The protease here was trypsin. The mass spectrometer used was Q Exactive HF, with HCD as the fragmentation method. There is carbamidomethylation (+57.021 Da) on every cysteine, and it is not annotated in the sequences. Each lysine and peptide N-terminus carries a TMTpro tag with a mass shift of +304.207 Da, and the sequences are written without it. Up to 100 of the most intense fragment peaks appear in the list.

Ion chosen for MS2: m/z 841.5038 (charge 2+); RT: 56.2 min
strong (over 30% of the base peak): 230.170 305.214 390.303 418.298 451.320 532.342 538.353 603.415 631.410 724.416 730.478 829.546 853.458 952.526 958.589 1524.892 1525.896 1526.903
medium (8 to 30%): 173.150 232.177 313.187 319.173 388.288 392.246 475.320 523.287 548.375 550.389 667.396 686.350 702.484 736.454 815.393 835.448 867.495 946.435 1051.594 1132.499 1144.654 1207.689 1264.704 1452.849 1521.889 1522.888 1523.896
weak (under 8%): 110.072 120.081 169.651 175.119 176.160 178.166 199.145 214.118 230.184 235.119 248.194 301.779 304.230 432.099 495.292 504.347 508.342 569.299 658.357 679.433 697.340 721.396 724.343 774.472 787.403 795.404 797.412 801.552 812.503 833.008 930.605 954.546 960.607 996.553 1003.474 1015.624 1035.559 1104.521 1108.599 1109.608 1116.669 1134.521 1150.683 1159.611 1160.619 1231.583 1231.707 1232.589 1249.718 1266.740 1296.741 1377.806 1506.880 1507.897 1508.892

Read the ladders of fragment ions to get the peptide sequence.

Neutral mass 1680.993 Da (precursor m/z 841.5038, 2+).

The y ladder begins at 19.018 (water plus a proton) and is read from the C-terminus:
y1 451.320: +432.302 = K(+304.21)
y2 538.353: +87.033 = S
y3 667.396: +129.043 = E
y4 724.416: +57.020 = G
y5 853.458: +129.042 = E
y6 952.526: +99.068 = V
y7 1051.594: +99.068 = V
y(n) 1207.689: +156.095 = possibly R, or G + V
y(n) 1264.704: +57.015 = G
From the final y ion to the full peptide (MH+): 417.30 = L/I with the terminal +304.21

b series, N-terminal residue first, counted from a proton (1.007):
b1 418.298: +417.291 = L/I with the terminal +304.21
b2 475.320: +57.022 = G
b3 532.342: +57.022 = G
b4 631.410: +99.068 = V
b5 730.478: +99.068 = V
b6 829.546: +99.068 = V
b7 958.589: +129.043 = E
b(n) 1144.654: +186.065 = possibly W, or A + D, or E + G
Gap between the last b ion and the whole peptide (MH+, less water): 519.34 = possibly K(+304.21) + S

Calculated mass 1680.991 Da; matched peptide LGGVVVEGESK. The ladders do not distinguish L from I.

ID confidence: 99%
Fragment annotation: y1 at 451.32; y2 at 538.35; y3 at 667.40; y4 at 724.42; y5 at 853.46; y6 at 952.53; y7 at 1051.59; y9 at 1207.69; y10 at 1264.70; b1 at 418.30; b2 at 475.32; b3 at 532.34; b4 at 631.41; b5 at 730.48; b6 at 829.55; b7 at 958.59; b9 at 1144.65; y5-H2O at 835.45; a1 at 390.30; a3 at 504.35; a4 at 603.42; a5 at 702.48; a6 at 801.55; VV internal at 199.15; GGV internal at 214.12; GGVV internal at 313.19; cleaved tag at 305.21